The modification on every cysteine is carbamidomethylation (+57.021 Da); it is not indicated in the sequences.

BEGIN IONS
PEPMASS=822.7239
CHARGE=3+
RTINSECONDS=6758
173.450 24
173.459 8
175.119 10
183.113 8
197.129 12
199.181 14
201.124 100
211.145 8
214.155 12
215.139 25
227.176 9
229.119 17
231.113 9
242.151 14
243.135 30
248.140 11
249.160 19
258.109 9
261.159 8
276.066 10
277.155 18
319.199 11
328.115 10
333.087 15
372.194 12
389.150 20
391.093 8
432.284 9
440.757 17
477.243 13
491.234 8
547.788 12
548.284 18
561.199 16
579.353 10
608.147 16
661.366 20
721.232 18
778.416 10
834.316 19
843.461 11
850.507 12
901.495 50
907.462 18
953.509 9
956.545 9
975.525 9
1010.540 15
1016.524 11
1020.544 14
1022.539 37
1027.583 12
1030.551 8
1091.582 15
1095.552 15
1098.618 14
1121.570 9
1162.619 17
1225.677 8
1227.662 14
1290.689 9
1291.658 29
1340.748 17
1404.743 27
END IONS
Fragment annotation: 201.124 -> a2; 229.119 -> b2; 333.087 -> int CGD; 389.150 -> b3; 391.093 -> int DCD; 561.199 -> b5; 721.232 -> b6; 778.416 -> y6; 843.461 -> y7-CH4SO; 907.462 -> y7; 956.545 -> y8-CH4SO; 1020.544 -> y8; 1027.583 -> y9-CH4SO; 1091.582 -> y9; 1098.618 -> y10-CH4SO; 1162.619 -> y10; 1227.662 -> y11-CH4SO; 1291.658 -> y11; 1340.748 -> y12-CH4SO; 1404.743 -> y12
Rank 1: DICGDCDLIIEAAIENM(+15.99)EIKK
ID confidence: high
PTMs: oxidation on M17
Molecular formula: C102H172N26O38S3
Theoretical neutral mass: 2465.1488 Da
Bonds covered: 11 of 20
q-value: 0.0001
Protein: 3-hydroxyacyl-CoA dehydrogenase, NAD binding domain protein (hbd, D5RAC0)
Protein positions: 75-95
Order taken from the database: D1-I2, G4-D5, D7-I9, N16-K21

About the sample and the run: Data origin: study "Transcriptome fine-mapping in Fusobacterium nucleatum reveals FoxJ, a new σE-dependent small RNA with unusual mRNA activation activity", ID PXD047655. Derived from Fusobacterium nucleatum subsp. nucleatum ATCC 23726. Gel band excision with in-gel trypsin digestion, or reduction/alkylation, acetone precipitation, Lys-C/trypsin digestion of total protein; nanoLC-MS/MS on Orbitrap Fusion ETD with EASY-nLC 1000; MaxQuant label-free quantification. The sample: strain: ATCC 23726; material: cells; genome: NZ_CP028109.1. The proteins were cleaved with trypsin. The measurements used Orbitrap Fusion as the mass spectrometer and HCD for fragmentation.